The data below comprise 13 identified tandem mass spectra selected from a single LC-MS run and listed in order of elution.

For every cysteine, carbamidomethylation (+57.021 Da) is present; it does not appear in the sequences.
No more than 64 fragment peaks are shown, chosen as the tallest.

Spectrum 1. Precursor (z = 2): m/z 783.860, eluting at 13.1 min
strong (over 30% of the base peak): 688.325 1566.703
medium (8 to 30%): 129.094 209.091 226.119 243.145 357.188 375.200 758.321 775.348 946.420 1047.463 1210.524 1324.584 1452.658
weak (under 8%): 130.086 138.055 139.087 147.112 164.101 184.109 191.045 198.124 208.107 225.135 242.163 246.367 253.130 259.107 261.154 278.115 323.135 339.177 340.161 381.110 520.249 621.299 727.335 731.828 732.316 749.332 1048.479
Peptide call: NKNYTGNSPSENNK, probability 0.99
Ion assignments: 147.112 y1, 261.154 y2, 375.200 y3, 688.325 y6, 775.348 y7, 946.420 y9, 1047.463 y10, 1210.524 y11, 1324.584 y12, 1452.658 y13, 243.145 b2, 357.188 b3, 520.249 b4, 621.299 b5, 130.086 y1-NH3, 758.321 y7-NH3, 225.135 b2-H2O, 226.119 b2-NH3, 339.177 b3-H2O, 340.161 b3-NH3, 1566.703 precursor, 278.115 int NY

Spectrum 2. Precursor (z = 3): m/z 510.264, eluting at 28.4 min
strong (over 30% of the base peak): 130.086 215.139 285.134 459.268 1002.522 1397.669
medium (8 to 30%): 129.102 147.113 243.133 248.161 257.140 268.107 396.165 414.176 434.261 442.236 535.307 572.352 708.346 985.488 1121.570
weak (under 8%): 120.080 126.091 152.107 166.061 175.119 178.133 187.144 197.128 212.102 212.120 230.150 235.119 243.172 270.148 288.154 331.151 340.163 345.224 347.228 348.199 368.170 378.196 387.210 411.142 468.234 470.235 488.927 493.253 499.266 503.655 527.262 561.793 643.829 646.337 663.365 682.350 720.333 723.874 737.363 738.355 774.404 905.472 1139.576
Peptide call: LEFHPNQQTSVTK, probability 0.99
Ion assignments: 147.113 y1, 248.161 y2, 347.228 y3, 434.261 y4, 535.307 y5, 663.365 y6, 905.472 y8, 1002.522 y9, 1139.576 y10, 643.829 y11++, 708.346 y12++, 243.133 b2, 527.262 b4, 738.355 b6, 129.102 y1-H2O, 130.086 y1-NH3, 230.150 y2-H2O, 646.337 y6-NH3, 774.404 y7-NH3, 387.210 y7-H2O++, 985.488 y9-NH3, 493.253 y9-NH3++, 1121.570 y10-H2O, 1397.669 y12-H2O, 215.139 a2, 499.266 a4, 212.102 int PN, 235.119 int HP, 257.140 int FH-CO, 285.134 int FH, 288.154 int TSV, 340.163 int PNQ, 396.165 int EFH-H2O, 414.176 int EFH, 120.080 imm(F)

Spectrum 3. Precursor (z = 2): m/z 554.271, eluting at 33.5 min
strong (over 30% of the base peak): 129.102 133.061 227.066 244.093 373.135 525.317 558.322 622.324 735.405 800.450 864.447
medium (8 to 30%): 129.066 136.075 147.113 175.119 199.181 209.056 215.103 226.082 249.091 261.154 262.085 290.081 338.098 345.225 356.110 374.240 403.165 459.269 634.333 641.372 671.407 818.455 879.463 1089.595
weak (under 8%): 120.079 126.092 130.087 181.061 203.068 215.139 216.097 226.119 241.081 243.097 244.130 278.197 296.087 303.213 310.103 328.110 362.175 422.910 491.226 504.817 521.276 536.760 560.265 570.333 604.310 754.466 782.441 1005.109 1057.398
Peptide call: DQEITM(+15.99)INK, probability 0.99
Ion assignments: 147.113 y1, 261.154 y2, 374.240 y3, 521.276 y4, 622.324 y5, 735.405 y6, 864.447 y7, 244.093 b2, 373.135 b3, 129.102 y1-H2O, 130.087 y1-NH3, 244.130 y2-NH3, 558.322 y5-CH4SO, 604.310 y5-H2O, 671.407 y6-CH4SO, 800.450 y7-CH4SO, 226.082 b2-H2O, 227.066 b2-NH3, 356.110 b3-NH3, 216.097 a2, 215.139 int IT, 249.091 int TM(+15.99), 362.175 int ITM(+15.99)

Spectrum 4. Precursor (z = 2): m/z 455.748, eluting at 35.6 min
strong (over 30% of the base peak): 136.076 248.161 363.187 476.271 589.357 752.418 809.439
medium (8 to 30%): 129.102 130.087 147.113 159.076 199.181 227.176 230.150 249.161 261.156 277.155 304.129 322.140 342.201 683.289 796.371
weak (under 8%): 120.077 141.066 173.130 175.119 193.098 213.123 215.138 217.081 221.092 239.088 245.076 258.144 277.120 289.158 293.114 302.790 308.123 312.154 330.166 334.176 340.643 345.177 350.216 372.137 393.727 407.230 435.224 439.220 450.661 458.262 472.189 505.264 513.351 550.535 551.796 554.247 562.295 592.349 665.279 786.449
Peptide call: TGYLIDTK, probability 0.99
Ion assignments: 147.113 y1, 248.161 y2, 363.187 y3, 476.271 y4, 589.357 y5, 752.418 y6, 809.439 y7, 159.076 b2, 322.140 b3, 435.224 b4, 129.102 y1-H2O, 130.087 y1-NH3, 230.150 y2-H2O, 345.177 y3-H2O, 458.262 y4-H2O, 141.066 b2-H2O, 304.129 b3-H2O, 407.230 a4, 193.098 int GY-CO, 199.181 int LI-CO, 217.081 int DT, 221.092 int GY, 227.176 int LI, 249.161 int YL-CO, 277.155 int YL, 312.154 int IDT-H2O, 330.166 int IDT, 334.176 int GYL, 342.201 int LID, 505.264 int YLID, 136.076 imm(Y)

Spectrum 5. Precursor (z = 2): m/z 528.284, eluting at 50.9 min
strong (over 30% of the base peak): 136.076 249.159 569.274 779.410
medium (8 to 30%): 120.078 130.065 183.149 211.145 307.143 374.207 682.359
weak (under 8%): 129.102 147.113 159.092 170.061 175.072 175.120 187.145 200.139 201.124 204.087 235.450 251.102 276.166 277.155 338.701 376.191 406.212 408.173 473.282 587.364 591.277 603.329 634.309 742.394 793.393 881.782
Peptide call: YLPLYVCK, probability 0.99
Ion assignments: 147.113 y1, 307.143 y2, 406.212 y3, 569.274 y4, 682.359 y5, 779.410 y6, 277.155 b2, 374.207 b3, 129.102 y1-H2O, 249.159 a2, 183.149 int LP-CO, 211.145 int LP, 136.076 imm(Y)

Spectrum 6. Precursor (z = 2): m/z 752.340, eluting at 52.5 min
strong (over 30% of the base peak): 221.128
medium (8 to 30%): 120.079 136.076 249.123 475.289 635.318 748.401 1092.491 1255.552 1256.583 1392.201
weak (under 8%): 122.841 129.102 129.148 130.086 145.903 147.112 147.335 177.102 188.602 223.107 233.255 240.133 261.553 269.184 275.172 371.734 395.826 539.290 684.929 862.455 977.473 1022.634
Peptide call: TFYDDNLCSLQK, probability 0.99
Ion assignments: 147.112 y1, 275.172 y2, 475.289 y4, 635.318 y5, 748.401 y6, 862.455 y7, 977.473 y8, 1092.491 y9, 1255.552 y10, 249.123 b2, 129.102 y1-H2O, 130.086 y1-NH3, 221.128 a2, 120.079 imm(F), 136.076 imm(Y)

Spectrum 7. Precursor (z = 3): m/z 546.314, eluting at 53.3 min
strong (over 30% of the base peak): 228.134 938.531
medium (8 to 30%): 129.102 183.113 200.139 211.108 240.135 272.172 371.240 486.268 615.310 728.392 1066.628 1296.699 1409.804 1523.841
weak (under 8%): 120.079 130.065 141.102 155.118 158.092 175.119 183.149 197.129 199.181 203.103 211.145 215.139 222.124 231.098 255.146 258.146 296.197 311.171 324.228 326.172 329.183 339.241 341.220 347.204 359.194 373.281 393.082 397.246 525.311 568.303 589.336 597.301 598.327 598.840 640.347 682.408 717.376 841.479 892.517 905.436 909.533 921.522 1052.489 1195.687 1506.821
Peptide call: INLTEKPLIEDVPR, probability 0.99
Ion assignments: 175.119 y1, 272.172 y2, 371.240 y3, 486.268 y4, 615.310 y5, 728.392 y6, 841.479 y7, 938.531 y8, 1066.628 y9, 1409.804 y12, 1523.841 y13, 228.134 b2, 341.220 b3, 909.533 b8, 158.092 y1-NH3, 255.146 y2-NH3, 597.301 y5-H2O, 525.311 y9-NH3++, 589.336 y10-H2O++, 640.347 y11-NH3++, 1506.821 y13-NH3, 211.108 b2-NH3, 892.517 b8-NH3, 200.139 a2, 183.149 int PL-CO, 197.129 int VP, 203.103 int TE-CO, 211.145 int PL, 215.139 int LT, 231.098 int TE, 240.135 int EK-H2O, 258.146 int EK, 311.171 int NLT-H2O, 324.228 int PLI, 329.183 int NLT, 339.241 int KPL, 359.194 int TEK

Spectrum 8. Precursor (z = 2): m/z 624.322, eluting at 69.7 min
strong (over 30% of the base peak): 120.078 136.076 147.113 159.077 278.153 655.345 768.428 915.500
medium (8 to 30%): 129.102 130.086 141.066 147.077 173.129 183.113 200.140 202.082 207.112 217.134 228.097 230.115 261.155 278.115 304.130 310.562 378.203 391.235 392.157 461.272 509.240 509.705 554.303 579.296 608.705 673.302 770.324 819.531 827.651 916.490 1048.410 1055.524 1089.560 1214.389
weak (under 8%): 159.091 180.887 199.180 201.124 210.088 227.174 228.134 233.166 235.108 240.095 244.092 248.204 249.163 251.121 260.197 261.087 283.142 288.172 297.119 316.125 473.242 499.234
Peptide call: GTSSFITYLMK, probability 0.99
Ion assignments: 147.113 y1, 278.153 y2, 391.235 y3, 554.303 y4, 655.345 y5, 768.428 y6, 915.500 y7, 1089.560 y9, 159.077 b2, 129.102 y1-H2O, 130.086 y1-NH3, 141.066 b2-H2O, 228.097 b3-H2O, 207.112 int SF-CO, 235.108 int SF, 378.203 int ITY, 509.240 int TYLM, 136.076 imm(Y)

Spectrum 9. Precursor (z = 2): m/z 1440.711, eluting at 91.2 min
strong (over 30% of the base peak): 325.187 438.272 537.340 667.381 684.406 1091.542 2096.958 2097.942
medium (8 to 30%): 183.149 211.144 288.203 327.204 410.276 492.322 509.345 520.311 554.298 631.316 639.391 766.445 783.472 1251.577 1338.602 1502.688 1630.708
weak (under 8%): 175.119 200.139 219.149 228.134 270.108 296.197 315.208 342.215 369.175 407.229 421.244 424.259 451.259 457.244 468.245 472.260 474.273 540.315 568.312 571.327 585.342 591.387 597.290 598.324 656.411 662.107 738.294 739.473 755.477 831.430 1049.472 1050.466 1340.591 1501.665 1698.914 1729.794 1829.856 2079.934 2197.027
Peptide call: FVPLNLVPGDVVEYSCPYSLNNDIR, probability 0.99
Ion assignments: 175.119 y1, 288.203 y2, 631.316 y5, 831.430 y7, 1091.542 y9, 1251.577 y10, 1338.602 y11, 1501.665 y12, 1630.708 y13, 1729.794 y14, 2097.942 y18, 1049.472 y18++, 2197.027 y19, 571.327 b5, 684.406 b6, 783.472 b7, 2079.934 y18-H2O, 554.298 b5-NH3, 667.381 b6-NH3, 766.445 b7-NH3, 219.149 a2, 656.411 a6, 755.477 a7, 183.149 int PL-CO, 200.139 int LN-CO, 211.144 int PL, 228.134 int LN, 270.108 int PGD, 325.187 int PLN, 327.204 int NLV, 369.175 int VPGD, 438.272 int PLNL, 468.245 int PGDVV, 537.340 int PLNLV, 597.290 int PGDVVE

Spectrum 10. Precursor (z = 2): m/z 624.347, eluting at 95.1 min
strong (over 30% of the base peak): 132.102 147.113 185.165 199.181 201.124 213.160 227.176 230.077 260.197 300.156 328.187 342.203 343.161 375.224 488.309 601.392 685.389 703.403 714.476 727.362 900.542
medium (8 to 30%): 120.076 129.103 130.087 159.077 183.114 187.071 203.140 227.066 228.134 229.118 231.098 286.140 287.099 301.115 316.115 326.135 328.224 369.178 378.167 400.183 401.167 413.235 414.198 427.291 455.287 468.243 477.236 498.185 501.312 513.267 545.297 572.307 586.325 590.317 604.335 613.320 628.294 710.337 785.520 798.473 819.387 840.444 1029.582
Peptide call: LLTEFVLNDAL, probability 0.99
Ion assignments: 132.102 y1, 203.140 y2, 545.297 y5, 227.176 b2, 328.224 b3, 604.335 b5, 703.403 b6, 300.156 y3-H2O, 414.198 y4-H2O, 586.325 b5-H2O, 685.389 b6-H2O, 798.473 b7-H2O, 199.181 a2
Another precursor seems to contribute: IVDLGDNLEDALILDIK, 3+, precursor 623.68. Ions: 147.113 y1, 213.160 b2, 260.197 y2, 328.187 b3, 375.224 y3, 488.309 y4, 601.392 y5, 613.320 b6, 714.476 y6, 727.362 b7, 785.520 y7, 840.444 b8, 900.542 y8, 1029.582 y9

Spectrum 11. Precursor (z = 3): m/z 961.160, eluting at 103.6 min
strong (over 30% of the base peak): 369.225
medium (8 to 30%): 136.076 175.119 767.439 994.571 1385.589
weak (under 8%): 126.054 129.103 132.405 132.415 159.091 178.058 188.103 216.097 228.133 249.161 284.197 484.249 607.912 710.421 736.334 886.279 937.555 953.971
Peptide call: NTDDYYKLEQDLIYLGGLGIIDPPR, probability 0.90
Ion assignments: 175.119 y1, 369.225 y3, 484.249 y4, 710.421 y6, 767.439 y7, 937.555 y9, 994.571 y10, 216.097 b2, 1385.589 b11, 188.103 a2, 228.133 int LGG, 284.197 int LGI, 136.076 imm(Y)

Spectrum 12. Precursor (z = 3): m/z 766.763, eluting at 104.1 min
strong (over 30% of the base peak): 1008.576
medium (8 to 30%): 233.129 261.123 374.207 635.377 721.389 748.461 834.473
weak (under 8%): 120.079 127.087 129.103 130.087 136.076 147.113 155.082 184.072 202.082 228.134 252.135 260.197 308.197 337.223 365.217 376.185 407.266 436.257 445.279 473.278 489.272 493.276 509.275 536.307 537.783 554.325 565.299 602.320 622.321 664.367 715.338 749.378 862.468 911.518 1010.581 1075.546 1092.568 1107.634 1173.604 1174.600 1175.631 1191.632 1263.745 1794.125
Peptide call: GPPIQEVINSGVVPYIVEFLK, probability 0.99
Ion assignments: 147.113 y1, 260.197 y2, 407.266 y3, 536.307 y4, 635.377 y5, 748.461 y6, 911.518 y7, 1008.576 y8, 1107.634 y9, 554.325 y9++, 1263.745 y11, 155.082 b2, 252.135 b3, 365.217 b4, 493.276 b5, 622.321 b6, 721.389 b7, 834.473 b8, 1092.568 b11, 1191.632 b12, 129.103 y1-H2O, 130.087 y1-NH3, 1075.546 b11-NH3, 1174.600 b12-NH3, 127.087 a2, 337.223 a4, 184.072 int NS-H2O, 202.082 int NS, 228.134 int IN, 233.129 int PY-CO, 261.123 int PY, 308.197 int PPI, 374.207 int PYI, 376.185 int VEF, 436.257 int PPIQ, 473.278 int VPYI, 489.272 int IVEF, 565.299 int PPIQE, 602.320 int PYIVE, 664.367 int PPIQEV, 120.079 imm(F), 136.076 imm(Y)

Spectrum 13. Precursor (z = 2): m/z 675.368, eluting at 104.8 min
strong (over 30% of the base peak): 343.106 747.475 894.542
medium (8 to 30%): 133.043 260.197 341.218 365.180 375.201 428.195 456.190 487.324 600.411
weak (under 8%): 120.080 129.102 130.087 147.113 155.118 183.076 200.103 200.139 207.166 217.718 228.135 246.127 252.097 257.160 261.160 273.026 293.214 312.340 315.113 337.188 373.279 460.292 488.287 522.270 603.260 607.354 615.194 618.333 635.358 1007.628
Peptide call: (-17.03)-QACLFFLNILK, probability 0.99
Ion assignments: 147.113 y1, 260.197 y2, 373.279 y3, 487.324 y4, 600.411 y5, 747.475 y6, 894.542 y7, 1007.628 y8, 183.076 b2, 343.106 b3, 456.190 b4, 603.260 b5, 129.102 y1-H2O, 130.087 y1-NH3, 315.113 a3, 428.195 a4, 200.139 int LN-CO, 228.135 int LN, 261.160 int LF, 341.218 int LNI, 375.201 int FLN, 488.287 int FLNI, 522.270 int FFLN, 120.080 imm(F), 133.043 imm(C(cam))

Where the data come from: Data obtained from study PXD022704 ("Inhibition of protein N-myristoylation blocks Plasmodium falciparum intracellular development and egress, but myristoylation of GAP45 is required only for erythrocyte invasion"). Taxon: Plasmodium falciparum 3D7. Conditions of this sample: strain: 3D7; material: schizont-stage parasites (saponin-lysed infected erythrocytes); treatment: vehicle (DMSO); time: 11 hours labelling, 34 to 45 hours post-invasion; medium: RPMI 1640 with Albumax II; extract: YnMyr-labelled proteins, neutravidin enriched. Protease: trypsin. The measurements were made on Q Exactive.